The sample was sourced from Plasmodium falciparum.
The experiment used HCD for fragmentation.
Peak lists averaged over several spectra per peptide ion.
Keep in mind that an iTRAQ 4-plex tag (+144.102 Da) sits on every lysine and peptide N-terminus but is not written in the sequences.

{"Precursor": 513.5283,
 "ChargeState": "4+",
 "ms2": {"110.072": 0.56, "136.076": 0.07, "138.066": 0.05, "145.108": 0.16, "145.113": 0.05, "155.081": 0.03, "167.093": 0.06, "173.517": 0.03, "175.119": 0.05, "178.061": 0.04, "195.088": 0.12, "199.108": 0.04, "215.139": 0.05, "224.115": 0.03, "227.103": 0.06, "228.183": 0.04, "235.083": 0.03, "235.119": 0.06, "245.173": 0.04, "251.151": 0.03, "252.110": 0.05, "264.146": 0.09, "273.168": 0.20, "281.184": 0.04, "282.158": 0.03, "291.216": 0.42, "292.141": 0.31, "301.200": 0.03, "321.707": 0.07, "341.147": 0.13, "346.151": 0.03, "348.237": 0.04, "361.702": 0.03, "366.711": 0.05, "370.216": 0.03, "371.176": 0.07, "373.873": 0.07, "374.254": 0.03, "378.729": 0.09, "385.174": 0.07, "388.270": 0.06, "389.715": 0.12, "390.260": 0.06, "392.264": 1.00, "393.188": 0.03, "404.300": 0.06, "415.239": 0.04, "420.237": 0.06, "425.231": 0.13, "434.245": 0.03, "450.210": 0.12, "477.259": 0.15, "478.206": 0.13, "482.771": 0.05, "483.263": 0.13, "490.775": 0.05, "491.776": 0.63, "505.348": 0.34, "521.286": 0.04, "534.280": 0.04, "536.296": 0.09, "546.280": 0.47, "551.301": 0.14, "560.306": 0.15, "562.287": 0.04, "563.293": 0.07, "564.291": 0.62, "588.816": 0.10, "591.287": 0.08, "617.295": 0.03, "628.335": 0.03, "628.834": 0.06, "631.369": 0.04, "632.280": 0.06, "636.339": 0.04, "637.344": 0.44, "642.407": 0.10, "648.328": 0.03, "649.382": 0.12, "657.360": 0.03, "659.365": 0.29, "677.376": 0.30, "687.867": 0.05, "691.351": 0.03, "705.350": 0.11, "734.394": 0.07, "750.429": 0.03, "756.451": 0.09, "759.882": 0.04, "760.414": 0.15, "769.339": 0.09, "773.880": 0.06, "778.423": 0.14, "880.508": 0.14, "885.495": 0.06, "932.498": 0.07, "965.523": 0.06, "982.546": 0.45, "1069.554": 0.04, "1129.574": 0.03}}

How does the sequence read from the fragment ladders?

Precursor record: m/z 513.5283 | charge 4+ | neutral mass 2050.084 Da.

y ladder from the C-terminus, baseline water + proton = 19.018:
y1 291.216: +272.198 = K(+144.10)
y2 392.264: +101.048 = T
y3 505.348: +113.084 = L/I
y4 642.407: +137.059 = H
y5 756.451: +114.044 = N
y6 885.495: +129.044 = E
y7 982.546: +97.051 = P
How far from the last y ion to MH+? 1068.55 = a gap, not read here

Take a proton (1.007) as the start and read the b series from the N-terminus:
b1 273.168: +272.161 = Q with the terminal +144.10
b2 420.237: +147.069 = F
b3 477.259: +57.022 = G
b4 564.291: +87.032 = S
b5 677.376: +113.085 = L/I
b6 778.423: +101.047 = T
b8 932.498: +154.075 = possibly G + P
b9 1069.554: +137.056 = H

What the steps support is QFGSLT[154.075]HPENHLTK; they leave the rest open. Read L as L or I.

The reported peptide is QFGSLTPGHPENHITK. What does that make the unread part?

PG weighs 154.074, for the gap of 154.075.
The whole peptide comes to 2050.084 Da, against 2050.084 measured.

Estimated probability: 99%
Peak annotations: 110.072 is immonium H, 145.108 is intact tag, 155.081 is internal-PG, 167.093 is internal-GH-CO, 195.088 is internal-GH, 199.108 is internal-TP, 215.139 is internal-LT, 224.115 is internal-NH-CO, 227.103 is internal-PE, 235.119 is internal-HP, 245.173 is a1, 251.151 is internal-HI, 252.110 is internal-NH, 273.168 is b1, 291.216 is y1, 292.141 is internal-PGH, 321.707 is y4^2+, 341.147 is internal-PEN, 370.216 is y5-NH3^2+, 373.873 is y8^3+, 374.254 is y2-H2O, 378.729 is y5^2+, 392.264 is y2, 393.188 is internal-TPGH, 420.237 is b2, 425.231 is y10^3+, 434.245 is y6-H2O^2+, 477.259 is b3, 478.206 is internal-HPEN, 482.771 is y7-H2O^2+, 483.263 is y7-NH3^2+, 491.776 is y7^2+, 505.348 is y3, 536.296 is a4, 546.280 is b4-H2O, 551.301 is y8-H2O^2+, 560.306 is y8^2+, 564.291 is b4, 588.816 is y9^2+, 591.287 is internal-PENHI, 628.335 is y10-H2O^2+, 628.834 is y10-NH3^2+, 632.280 is internal-PGHPEN, 637.344 is y10^2+, 642.407 is y4, 648.328 is b11^2+, 649.382 is a5, 659.365 is b5-H2O, 677.376 is b5, 687.867 is y11^2+, 705.350 is b12^2+, 750.429 is a6, 756.451 is y5, 760.414 is b6-H2O, 773.880 is b13^2+, 778.423 is b6, 885.495 is y6, 932.498 is b8, 965.523 is y7-NH3, 982.546 is y7, 1069.554 is b9